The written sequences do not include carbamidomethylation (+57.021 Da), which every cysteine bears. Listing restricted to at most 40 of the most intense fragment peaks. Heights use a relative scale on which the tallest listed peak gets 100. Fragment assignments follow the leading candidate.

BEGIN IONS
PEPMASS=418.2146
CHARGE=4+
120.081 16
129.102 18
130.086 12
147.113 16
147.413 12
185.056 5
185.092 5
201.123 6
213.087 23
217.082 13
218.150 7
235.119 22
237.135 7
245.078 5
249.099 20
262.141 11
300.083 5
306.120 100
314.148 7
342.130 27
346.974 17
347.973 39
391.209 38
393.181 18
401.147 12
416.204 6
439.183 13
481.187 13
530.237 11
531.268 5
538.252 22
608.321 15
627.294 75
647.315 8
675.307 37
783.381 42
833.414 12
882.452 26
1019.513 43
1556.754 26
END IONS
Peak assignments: 147.11 y1+ +K; 262.14 y2+ +D; 393.18 y3+ +M; 530.24 y4+ +H; 627.29 y5+ +P; 314.15 y5++; 783.38 y7+ +GV; 882.45 y8+ +V; 1019.51 y9+ +H; 608.32 y11++ +PV; 1556.75 y14+ +PDE; 129.10 y1-H2O+; 130.09 y1-NH3+; 342.13 int PDE; 391.21 int GVPH; 439.18 int PDEP; 481.19 int PHMD; 538.25 int PDEPV; 675.31 int PDEPVH
Peptide call: IPDEPVHVGVPHMDK
Estimated probability: 99%
Formula: C74H116N20O22S
Explained intensity: 58%
Bond coverage: 10 of 14
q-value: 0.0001
Neutral mass: 1668.829 Da

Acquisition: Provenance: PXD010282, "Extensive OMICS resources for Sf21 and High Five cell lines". Species in the dataset: Spodoptera frugiperda and Trichoplusia ni. Recorded for this sample: strain: High Five; material: cells; extract: tryptic peptides, high pH reversed-phase prefractionated; method: MaxQuant Andromeda peak list, HCD FTMS. Proteolysis was carried out with trypsin. Note that fragments of known charge are reported as if singly charged.